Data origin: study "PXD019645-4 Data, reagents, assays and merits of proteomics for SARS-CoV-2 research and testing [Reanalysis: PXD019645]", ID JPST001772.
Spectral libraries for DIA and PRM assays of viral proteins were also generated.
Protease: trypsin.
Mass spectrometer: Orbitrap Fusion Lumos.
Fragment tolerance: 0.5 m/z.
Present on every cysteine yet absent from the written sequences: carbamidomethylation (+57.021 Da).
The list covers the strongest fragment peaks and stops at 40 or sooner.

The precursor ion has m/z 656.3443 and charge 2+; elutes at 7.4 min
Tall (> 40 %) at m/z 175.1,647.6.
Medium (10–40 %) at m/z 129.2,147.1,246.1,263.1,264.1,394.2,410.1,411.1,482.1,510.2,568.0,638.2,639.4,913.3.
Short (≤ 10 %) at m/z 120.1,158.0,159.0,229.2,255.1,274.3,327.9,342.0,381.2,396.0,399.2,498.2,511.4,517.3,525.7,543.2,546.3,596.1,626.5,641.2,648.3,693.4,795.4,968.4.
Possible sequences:
* RLEGYFSNVAR: secure
Elemental formula: C58H90N18O17
Explained intensity: 42%
Neutral mass: 1310.674 Da
Order not fixed by the main ion series: R1-E3, G4-Y5, S7-V9
Assigned peaks:
ion	m/z
F immonium	120.1
a1	129.2
y1-NH3	158.0
y1	175.1
y2-NH3	229.2
y2	246.1
b3-H2O	381.2
b3	399.2
y5	546.3
prec-H2O²⁺	647.6
y6	693.4
y8	913.3